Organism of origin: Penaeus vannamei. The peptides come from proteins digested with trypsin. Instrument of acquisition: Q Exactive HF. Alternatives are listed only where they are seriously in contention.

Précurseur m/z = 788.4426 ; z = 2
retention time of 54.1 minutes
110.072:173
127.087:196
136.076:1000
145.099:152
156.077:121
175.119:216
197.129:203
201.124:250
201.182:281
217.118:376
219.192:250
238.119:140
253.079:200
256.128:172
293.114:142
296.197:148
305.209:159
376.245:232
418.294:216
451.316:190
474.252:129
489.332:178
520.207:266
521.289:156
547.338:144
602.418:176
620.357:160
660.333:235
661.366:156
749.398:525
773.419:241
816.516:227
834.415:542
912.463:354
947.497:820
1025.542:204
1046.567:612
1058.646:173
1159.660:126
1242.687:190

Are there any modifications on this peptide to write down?
Yes, report an iTRAQ 8-plex tag on the N-terminus.

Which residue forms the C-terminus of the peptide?
Proline, symbol P.

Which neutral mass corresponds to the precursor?
1574.871 Da, the result of (m/z minus 1.00728) times 2.

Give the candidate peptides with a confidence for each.
(itraq8)-LEGDDLVLTVTP
Est. probability: 99%

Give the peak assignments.
  217.118 y2
  418.294 b1
  547.338 b2
  834.415 b5
  947.497 b6
  1046.567 b7
  1159.660 b8
  1242.687 b9-H2O

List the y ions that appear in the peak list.
y2.

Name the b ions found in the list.
b1, b2, b5, b6, b7 and b8.

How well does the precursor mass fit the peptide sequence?
The calculated m/z comes out at 788.4428, for an error of -0.2 ppm.